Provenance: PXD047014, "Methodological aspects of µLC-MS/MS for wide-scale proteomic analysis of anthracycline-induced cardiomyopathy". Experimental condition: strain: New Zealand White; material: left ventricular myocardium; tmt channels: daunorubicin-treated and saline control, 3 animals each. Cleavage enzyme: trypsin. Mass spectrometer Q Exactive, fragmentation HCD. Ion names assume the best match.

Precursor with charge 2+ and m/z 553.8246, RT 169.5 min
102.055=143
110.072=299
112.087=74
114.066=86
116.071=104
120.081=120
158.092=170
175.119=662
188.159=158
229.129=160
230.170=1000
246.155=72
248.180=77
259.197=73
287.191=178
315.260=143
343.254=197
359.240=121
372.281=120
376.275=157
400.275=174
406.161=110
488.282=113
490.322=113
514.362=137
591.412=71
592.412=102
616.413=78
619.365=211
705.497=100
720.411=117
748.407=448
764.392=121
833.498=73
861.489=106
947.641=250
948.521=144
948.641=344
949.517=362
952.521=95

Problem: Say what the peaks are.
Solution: {"175.12": "y(1) +R", "246.16": "y(2) +A", "359.24": "y(3) +L", "488.28": "y(4) +E", "764.39": "y(6) +FE", "343.25": "b(1) +(+229.16)-L", "490.32": "b(2) +F", "619.37": "b(3) +E", "748.41": "b(4) +E", "861.49": "b(5) +L", "158.09": "y(1)-NH3", "229.13": "y(2)-NH3", "315.26": "a(1)", "720.41": "a(4)", "833.50": "a(5)", "406.16": "int. FEE", "102.06": "immonium E", "112.09": "immonium R-NH3", "120.08": "immonium F", "230.17": "whole tag"}

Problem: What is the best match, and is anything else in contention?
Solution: (+229.16)-LFEELAR
Reliability: 99%
Could also be: none

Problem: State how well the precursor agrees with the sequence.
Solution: That is an error of +1.1 ppm, since the calculated m/z is 553.8240.

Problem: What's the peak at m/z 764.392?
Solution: The m/z 764.392 peak is y(6), meaning the last 6 residues (FEELAR), charge 1+.